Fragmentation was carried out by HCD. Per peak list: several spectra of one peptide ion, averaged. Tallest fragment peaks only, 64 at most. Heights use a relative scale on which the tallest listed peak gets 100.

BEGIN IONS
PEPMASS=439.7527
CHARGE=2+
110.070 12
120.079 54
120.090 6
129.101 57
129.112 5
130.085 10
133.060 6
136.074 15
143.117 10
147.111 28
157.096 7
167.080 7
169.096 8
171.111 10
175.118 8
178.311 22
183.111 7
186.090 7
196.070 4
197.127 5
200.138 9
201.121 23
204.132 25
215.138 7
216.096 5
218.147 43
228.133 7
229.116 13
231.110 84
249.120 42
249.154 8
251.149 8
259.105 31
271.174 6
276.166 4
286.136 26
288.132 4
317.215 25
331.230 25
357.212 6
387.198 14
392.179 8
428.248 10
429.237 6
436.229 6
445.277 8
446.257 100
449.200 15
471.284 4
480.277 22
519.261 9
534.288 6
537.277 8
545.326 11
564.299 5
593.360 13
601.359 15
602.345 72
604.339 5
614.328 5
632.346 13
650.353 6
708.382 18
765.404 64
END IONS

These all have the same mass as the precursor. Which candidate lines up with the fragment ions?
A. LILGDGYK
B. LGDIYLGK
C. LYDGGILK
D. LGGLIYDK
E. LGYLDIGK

LGDIYLGK (B).

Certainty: 0.99
Peak labels:
y1	147.111
y2	204.132
y3	317.215
y4	480.277
y5	593.360
y6	708.382
y7	765.404
b2	171.111
b3	286.136
y1-H2O	129.101
y1-NH3	130.085
a2	143.117
internal DIY	392.179
internal GDIY	449.200
immonium Y	136.074